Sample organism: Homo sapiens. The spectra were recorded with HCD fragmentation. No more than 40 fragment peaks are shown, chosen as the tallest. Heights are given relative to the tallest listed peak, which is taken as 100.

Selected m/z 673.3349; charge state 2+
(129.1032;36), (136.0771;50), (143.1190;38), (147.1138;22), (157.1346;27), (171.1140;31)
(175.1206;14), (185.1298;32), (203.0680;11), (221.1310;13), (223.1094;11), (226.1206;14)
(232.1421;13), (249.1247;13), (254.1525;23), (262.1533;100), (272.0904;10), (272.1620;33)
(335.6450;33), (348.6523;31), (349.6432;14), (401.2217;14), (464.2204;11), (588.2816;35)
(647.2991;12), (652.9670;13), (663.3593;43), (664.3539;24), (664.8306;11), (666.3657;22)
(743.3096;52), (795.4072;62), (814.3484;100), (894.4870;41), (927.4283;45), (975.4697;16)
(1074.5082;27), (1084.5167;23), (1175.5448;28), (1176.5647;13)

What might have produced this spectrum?
AVTFLANHDDSR
How sure: 99%

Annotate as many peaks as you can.
a(2) at 143.1190, internal LA-CO at 157.1346, b(2) at 171.1140, y(1) at 175.1206, internal LA at 185.1298, internal DS at 203.0680, internal TF-CO at 221.1310, internal TF at 249.1247, b(3)-H2O at 254.1525, y(2) at 262.1533, b(3) at 272.1620, b(4)-H2O at 401.2217, y(8)²⁺ at 464.2204, y(10)²⁺ at 588.2816, parent-NH3²⁺ at 664.8306, y(6) at 743.3096, y(7) at 814.3484, y(8) at 927.4283, y(9) at 1074.5082, b(10) at 1084.5167, y(10) at 1175.5448

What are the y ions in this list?
y1, y2, y6, y7, y8, y9 and y10.